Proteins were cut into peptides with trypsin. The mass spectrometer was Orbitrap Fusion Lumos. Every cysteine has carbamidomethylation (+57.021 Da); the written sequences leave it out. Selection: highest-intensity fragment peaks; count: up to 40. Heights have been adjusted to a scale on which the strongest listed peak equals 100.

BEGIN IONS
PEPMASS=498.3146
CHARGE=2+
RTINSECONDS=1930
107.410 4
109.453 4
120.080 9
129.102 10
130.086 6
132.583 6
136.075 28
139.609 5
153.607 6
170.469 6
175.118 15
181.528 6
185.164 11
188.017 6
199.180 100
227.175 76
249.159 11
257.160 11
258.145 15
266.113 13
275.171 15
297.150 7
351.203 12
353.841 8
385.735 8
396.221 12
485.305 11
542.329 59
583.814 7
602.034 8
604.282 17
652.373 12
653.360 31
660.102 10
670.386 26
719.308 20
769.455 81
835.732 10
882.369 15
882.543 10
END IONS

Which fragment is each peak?
275.17 (y2); 485.31 (y4); 542.33 (y5); 670.39 (y6); 769.46 (y7); 882.54 (y8); 227.18 (b2); 129.10 (y1-18); 130.09 (y1-17); 257.16 (y2-18); 258.15 (y2-17); 653.36 (y6-17); 199.18 (a2); 396.22 (internal QGPL)

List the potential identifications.
#1 LLVQGPLQK (99%)

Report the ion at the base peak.
The peak at m/z 199.180 is assigned to a2, which represents the first 2 residues (LL), charge 1+, minus CO.